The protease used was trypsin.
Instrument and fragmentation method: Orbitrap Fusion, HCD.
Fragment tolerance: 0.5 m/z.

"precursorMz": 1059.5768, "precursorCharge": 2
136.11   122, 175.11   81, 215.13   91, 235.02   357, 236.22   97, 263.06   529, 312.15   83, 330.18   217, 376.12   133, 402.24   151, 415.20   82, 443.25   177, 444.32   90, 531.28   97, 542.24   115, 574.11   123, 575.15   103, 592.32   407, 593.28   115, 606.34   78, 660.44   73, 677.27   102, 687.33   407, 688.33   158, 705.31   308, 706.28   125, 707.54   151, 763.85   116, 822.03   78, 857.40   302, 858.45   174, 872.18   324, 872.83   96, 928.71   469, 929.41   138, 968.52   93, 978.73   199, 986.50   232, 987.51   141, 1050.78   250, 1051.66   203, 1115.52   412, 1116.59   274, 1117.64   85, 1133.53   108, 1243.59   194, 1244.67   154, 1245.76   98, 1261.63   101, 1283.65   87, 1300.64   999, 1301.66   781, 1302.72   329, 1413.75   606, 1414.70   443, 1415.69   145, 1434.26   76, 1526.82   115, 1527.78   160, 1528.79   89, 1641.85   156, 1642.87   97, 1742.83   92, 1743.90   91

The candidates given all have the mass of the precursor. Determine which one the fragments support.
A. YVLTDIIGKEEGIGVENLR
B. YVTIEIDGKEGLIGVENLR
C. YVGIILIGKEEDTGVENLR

YVLTDIIGKEEGIGVENLR (A).

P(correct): 0.99
Fragment annotation: 1300.64 y(12), 1301.66 y(12) isotope, 1413.75 y(13), 263.06 b(2), 928.71 y(17)^2, 1414.70 y(13) isotope, 1115.52 y(10), 687.33 y(6), 592.32 b(5), 235.02 a(2), 872.18 y(16)^2, 705.31 b(6), 857.40 y(8), 1116.59 y(10) isotope, 1050.78 parent-H2O^2, 986.50 y(9), 1243.59 y(11), 858.45 y(8) isotope, 688.33 y(6) isotope, 1641.85 y(15), 1244.67 y(11) isotope, 402.24 y(3), 707.54 y(13)^2 or b(13)-H2O^2, 987.51 y(9) isotope, 376.12 b(3), 706.28 b(6) isotope, 574.11 b(5)-H2O, 763.85 y(14)^2, 593.28 b(5) isotope, 1526.82 y(14), 677.27 a(6), 1261.63 b(11), 1642.87 y(15) isotope, 531.28 y(4), 968.52 y(9)-H2O, 1742.83 y(16), 1743.90 y(16) isotope, 1283.65 y(12)-NH3, 175.11 y(1)